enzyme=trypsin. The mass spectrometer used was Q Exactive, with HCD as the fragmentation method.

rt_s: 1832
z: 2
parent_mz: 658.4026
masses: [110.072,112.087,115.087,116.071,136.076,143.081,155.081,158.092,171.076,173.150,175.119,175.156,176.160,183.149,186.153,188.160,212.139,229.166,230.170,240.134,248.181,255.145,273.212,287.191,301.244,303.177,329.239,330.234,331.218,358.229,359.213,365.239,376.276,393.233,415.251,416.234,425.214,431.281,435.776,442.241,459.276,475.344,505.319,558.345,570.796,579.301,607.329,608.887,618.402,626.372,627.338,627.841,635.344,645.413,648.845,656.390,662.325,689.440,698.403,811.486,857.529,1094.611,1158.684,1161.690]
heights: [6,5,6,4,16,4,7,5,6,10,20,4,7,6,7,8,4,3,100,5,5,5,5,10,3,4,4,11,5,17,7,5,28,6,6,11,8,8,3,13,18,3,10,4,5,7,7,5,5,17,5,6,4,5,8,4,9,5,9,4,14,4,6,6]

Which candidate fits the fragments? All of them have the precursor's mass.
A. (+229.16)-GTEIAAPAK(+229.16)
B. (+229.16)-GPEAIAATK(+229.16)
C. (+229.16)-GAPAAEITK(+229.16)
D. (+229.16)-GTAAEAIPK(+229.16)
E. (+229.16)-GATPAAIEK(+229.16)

E: (+229.16)-GATPAAIEK(+229.16). Matched ions (b and y): 2 for A, 2 for B, 3 for C, 4 for D and 10 for E.

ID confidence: 99%
Fragment ions:
cleaved tag	230.170
y1	376.276
b3	459.276
b2	358.229
y6	857.529
a2	330.234
b1	287.191
y2	505.319
b6	698.403
a3	431.281
y3	618.402
internal-PAA	240.134
y4	689.440
b7	811.486